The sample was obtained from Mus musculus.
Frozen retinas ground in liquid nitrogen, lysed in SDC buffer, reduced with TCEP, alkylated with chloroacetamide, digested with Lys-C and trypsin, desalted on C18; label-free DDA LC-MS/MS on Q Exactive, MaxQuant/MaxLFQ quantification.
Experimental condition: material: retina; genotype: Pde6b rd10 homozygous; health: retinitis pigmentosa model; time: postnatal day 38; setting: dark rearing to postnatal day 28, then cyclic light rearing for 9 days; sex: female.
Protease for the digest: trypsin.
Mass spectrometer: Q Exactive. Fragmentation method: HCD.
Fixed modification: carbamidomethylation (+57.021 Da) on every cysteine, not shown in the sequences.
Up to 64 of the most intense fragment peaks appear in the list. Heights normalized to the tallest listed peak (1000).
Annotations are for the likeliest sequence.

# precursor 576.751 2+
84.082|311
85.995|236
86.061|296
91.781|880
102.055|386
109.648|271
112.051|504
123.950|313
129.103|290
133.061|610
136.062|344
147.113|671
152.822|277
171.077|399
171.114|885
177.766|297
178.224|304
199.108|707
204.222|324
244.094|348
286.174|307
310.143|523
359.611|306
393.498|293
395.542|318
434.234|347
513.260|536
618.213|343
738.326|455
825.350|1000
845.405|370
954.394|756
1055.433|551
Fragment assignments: {"434.23": "y4", "738.33": "y7", "825.35": "y8", "954.39": "y9", "1055.43": "y10", "199.11": "b2", "310.14": "b3-H2O", "171.11": "a2", "102.06": "imm E"}
Peptide candidates:
  PTESGSCSTAR - 0.99
PTMs: only the fixed ones
Elemental formula: C43H73N15O20S
Calculated monoisotopic mass: 1151.4877 Da
Protein match: WD repeat-containing protein 37 (Wdr37, Q8CBE3)
Protein positions: 2-12
Protein's organism: Mus musculus
Observed mass: 1151.487 Da
Residues the ladder does not order: G5-C7, S8-R11